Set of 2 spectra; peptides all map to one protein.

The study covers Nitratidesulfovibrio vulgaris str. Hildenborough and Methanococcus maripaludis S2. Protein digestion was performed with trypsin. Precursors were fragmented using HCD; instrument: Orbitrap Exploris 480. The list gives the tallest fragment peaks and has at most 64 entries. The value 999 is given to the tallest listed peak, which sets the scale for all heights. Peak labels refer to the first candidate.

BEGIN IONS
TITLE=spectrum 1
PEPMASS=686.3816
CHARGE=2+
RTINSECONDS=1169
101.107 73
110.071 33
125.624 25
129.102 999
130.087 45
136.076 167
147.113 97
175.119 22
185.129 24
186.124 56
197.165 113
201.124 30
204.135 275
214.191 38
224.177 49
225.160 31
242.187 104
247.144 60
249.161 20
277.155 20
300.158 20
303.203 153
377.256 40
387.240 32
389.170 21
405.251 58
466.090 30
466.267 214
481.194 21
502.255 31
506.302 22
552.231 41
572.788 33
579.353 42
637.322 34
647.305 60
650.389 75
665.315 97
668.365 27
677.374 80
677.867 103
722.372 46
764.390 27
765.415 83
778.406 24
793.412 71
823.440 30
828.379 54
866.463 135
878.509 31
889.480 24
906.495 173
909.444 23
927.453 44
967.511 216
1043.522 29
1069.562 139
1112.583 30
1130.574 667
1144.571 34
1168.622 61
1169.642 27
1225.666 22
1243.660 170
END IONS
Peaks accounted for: 147.113 [y1+], 204.135 [y2+], 303.203 [y3+], 466.267 [y4+], 579.353 [y5+], 650.389 [y6+], 765.415 [y7+], 866.463 [y8+], 967.511 [y9+], 1130.574 [y10+], 1243.660 [y11+], 242.187 [b2+], 405.251 [b3+], 506.302 [b4+], 722.372 [b6+], 793.412 [b7+], 906.495 [b8+], 1069.562 [b9+], 1168.622 [b10+], 129.102 [y1-H2O+], 130.087 [y1-NH3+], 186.124 [y2-H2O+], 224.177 [b2-H2O+], 225.160 [b2-NH3+], 387.240 [b3-H2O+], 101.107 [a1+], 214.191 [a2+], 377.256 [a3+], 677.374 [parent-H2O++], 677.867 [parent-NH3++], 185.129 [int AI], 249.161 [int IY-CO], 277.155 [int IY], 300.158 [int DAI], 389.170 [int TTDA], 481.194 [int YTTD], 136.076 [Y immonium]
Call: KIYTTDAIYVGK - 99%

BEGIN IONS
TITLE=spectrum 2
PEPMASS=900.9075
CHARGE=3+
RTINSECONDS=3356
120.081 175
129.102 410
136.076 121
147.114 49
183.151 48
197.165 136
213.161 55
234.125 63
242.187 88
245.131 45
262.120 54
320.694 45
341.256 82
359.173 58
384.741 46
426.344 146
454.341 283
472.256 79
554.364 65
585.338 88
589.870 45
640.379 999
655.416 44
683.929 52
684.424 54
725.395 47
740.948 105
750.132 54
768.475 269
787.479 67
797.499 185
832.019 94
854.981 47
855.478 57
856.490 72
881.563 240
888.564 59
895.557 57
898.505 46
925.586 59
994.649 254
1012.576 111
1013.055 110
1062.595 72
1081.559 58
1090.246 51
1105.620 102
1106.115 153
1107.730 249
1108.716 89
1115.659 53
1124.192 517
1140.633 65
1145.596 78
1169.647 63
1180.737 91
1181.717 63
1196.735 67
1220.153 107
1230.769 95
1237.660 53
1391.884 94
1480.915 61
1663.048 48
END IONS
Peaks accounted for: 640.379 [y6+], 320.694 [y6++], 768.475 [y7+], 384.741 [y7++], 881.563 [y8+], 994.649 [y9+], 1107.730 [y10+], 554.364 [y10++], 1391.884 [y13+], 1663.048 [y16+], 832.019 [y16++], 888.564 [y17++], 1124.192 [y21++], 1180.737 [y22++], 242.187 [b2+], 341.256 [b3+], 454.341 [b4+], 925.586 [b8+], 1196.735 [b11+], 655.416 [b12++], 683.929 [b13++], 1480.915 [b14+], 740.948 [b14++], 797.499 [b15++], 1115.659 [y21-NH3++], 589.870 [b11-H2O++], 426.344 [a4+], 213.161 [int IV], 234.125 [int FN-CO], 245.131 [int PF], 262.120 [int FN], 359.173 [int PFN], 472.256 [int LPFN], 585.338 [int PFNLI], 120.081 [F immonium]
Call: KIVLPFNLISAIGNIILIKPPITGR - 99%

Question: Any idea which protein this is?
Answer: Conserved hypothetical archaeal protein (MMP0736, Q6LZ93, Methanococcus maripaludis).

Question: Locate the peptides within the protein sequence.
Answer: KIYTTDAIYVGK (12-23), KIVLPFNLISAIGNIILIKPPITGR (59-83).

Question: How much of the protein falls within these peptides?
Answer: 44% (37 of 84 residues).